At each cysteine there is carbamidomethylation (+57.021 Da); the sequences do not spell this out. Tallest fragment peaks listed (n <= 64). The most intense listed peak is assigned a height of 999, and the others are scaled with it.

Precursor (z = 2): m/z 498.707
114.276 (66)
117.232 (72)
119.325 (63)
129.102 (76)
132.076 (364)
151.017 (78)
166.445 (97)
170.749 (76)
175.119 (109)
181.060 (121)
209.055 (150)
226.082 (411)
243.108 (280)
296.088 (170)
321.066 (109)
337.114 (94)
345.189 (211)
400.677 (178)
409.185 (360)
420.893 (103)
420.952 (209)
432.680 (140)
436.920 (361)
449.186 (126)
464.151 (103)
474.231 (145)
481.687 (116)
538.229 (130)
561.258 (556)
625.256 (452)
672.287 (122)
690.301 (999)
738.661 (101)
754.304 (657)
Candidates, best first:
- NQESESM(+15.99)R	almost certain
Mods: oxidation on M7; Elemental formula: C36H61N13O18S; Monoisotopic mass: 995.3978 Da
Fragment annotation: 175.119 -> y1+, 226.082 -> b2-NH3+, 243.108 -> b2+, 345.189 -> y3-CH4SO+, 409.185 -> y3+, 432.680 -> y7-H2O++, 474.231 -> y4-CH4SO+, 538.229 -> y4+, 561.258 -> y5-CH4SO+, 625.256 -> y5+, 690.301 -> y6-CH4SO+, 754.304 -> y6+

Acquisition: Digest: trypsin. Acquisition instrument: Orbitrap Fusion Lumos.